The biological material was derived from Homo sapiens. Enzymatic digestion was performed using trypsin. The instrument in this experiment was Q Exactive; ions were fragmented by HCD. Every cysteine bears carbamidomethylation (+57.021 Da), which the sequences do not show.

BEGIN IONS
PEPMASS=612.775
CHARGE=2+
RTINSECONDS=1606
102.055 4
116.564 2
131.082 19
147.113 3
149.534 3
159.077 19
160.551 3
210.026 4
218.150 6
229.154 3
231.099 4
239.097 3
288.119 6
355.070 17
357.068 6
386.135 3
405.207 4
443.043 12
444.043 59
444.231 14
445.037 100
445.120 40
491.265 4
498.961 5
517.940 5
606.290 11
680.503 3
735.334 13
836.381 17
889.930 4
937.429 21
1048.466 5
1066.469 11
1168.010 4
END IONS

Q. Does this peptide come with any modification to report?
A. No reportable modification.

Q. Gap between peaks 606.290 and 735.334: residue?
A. Taking the difference yields 129.044, in agreement with glutamate (E), residue mass 129.043.

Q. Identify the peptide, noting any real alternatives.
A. SAETTEDCIAK 0.99

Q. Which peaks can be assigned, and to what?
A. 147.113 -> y1, 218.150 -> y2, 491.265 -> y4, 606.290 -> y5, 735.334 -> y6, 836.381 -> y7, 937.429 -> y8, 1066.469 -> y9, 159.077 -> b2, 288.119 -> b3, 1048.466 -> y9-H2O, 131.082 -> a2, 102.055 -> imm. E